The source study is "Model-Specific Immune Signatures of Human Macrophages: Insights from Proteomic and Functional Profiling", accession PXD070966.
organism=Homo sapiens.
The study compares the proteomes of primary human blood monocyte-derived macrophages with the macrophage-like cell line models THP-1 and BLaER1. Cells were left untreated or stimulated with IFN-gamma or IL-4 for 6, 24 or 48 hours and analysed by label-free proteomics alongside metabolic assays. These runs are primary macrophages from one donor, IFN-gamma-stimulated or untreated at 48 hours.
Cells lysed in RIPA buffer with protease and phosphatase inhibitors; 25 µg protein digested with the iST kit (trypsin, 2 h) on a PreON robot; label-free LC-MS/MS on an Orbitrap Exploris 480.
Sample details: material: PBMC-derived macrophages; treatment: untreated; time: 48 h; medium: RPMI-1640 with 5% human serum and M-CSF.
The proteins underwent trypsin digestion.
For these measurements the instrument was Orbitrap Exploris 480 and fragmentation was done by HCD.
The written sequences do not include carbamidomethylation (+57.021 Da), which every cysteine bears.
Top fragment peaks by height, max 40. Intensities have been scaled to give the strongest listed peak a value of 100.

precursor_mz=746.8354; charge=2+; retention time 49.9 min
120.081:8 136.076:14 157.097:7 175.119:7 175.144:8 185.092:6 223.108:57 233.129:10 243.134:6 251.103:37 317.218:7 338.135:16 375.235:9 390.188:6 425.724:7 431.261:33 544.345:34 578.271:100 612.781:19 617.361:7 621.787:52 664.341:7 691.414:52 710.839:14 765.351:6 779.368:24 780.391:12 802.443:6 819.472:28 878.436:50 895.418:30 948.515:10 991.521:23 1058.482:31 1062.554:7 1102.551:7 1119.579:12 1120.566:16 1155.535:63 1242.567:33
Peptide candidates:
* SYSPYDM(+31.99)LESIR 90%
PTMs: dioxidation on M7; Formula: C64H97N15O24S; Monoisotopic mass: 1491.6552 Da; Matched intensity: 57%; Bond coverage: 8 of 11; Order not shown by the fragments: S1-Y2, L8-E9, S10-I11
Fragment assignments: 578.27 y9 2+ | 1155.54 y9 | 223.11 a2 | 621.79 y10 2+ | 251.10 b2 | 1242.57 y10 | 1058.48 y8 | 895.42 y7 | 612.78 y10-H2O 2+ | 338.14 b3 | 136.08 Imm-Y | 780.39 y6 | 375.24 y3 | 157.10 internal SP-CO | 175.12 y1 | 617.36 y5 | 243.13 internal LE | 185.09 internal SP